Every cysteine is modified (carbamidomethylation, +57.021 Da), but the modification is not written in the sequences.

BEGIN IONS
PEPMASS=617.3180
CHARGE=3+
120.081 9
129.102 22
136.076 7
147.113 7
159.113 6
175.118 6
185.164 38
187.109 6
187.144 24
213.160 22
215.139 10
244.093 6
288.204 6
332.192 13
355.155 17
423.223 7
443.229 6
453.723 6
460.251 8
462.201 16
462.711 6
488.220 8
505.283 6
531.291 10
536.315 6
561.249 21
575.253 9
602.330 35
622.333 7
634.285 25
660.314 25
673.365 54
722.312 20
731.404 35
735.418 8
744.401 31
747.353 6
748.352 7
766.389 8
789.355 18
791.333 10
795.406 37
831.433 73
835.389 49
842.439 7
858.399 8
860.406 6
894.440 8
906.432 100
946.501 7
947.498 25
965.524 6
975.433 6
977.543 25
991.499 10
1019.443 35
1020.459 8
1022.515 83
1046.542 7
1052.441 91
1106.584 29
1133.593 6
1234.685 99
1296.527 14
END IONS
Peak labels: 147.113: y1+; 332.192: y3+; 460.251: y4+; 531.291: y5+; 602.330: y6+; 673.365: y7+; 744.401: y8+; 831.433: y9+; 722.312: b6+; 835.389: b7+; 906.432: b8+; 453.723: b8++; 129.102: y1-H2O+; 443.229: y4-NH3+; 136.076: imm Y
Top hit: SDREYALALSAAAAQGQK 99%
Mods: none; Monoisotopic mass: 1848.9330 Da; Backbone bonds with an ion: 11 of 17; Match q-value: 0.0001; Order taken from the database: S1-A6, G16-Q17

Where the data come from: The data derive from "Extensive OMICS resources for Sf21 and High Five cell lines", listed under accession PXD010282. The study covers Spodoptera frugiperda and Trichoplusia ni. The sample: strain: High Five; material: cells; extract: tryptic peptides, high pH reversed-phase prefractionated; method: MaxQuant Andromeda peak list, HCD FTMS. Proteins were cut into peptides with trypsin. Processing: isotope clusters collapsed and converted to charge 1; other peaks left as measured.